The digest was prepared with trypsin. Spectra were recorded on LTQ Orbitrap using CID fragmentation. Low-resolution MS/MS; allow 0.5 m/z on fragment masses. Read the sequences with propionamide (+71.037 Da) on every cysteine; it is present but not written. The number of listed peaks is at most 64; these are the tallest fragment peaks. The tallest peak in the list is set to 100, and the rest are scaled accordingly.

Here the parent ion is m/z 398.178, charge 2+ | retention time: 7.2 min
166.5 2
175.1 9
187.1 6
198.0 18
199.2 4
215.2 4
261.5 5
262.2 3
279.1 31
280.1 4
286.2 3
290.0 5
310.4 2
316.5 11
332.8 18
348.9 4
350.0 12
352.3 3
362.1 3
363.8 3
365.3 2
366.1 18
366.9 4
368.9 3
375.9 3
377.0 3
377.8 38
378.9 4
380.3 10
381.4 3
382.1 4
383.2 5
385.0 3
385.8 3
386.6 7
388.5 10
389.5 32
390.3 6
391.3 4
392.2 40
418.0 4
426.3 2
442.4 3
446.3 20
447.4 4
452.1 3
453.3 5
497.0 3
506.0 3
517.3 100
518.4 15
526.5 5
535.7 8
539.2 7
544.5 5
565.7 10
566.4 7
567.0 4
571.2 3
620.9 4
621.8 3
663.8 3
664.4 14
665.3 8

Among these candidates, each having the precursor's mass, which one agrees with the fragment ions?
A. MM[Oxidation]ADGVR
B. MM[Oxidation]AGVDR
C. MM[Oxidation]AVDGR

MM[Oxidation]AGVDR, candidate B.

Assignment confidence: 95%
Annotation: 175.1 (y1); 279.1 (b2); 332.8 (y6^2+); 350.0 (b3); 389.5 (precursor-H2O^2+); 446.3 (y4); 447.4 (y4 iso1); 517.3 (y5); 518.4 (y5 iso1); 664.4 (y6); 665.3 (y6 iso1)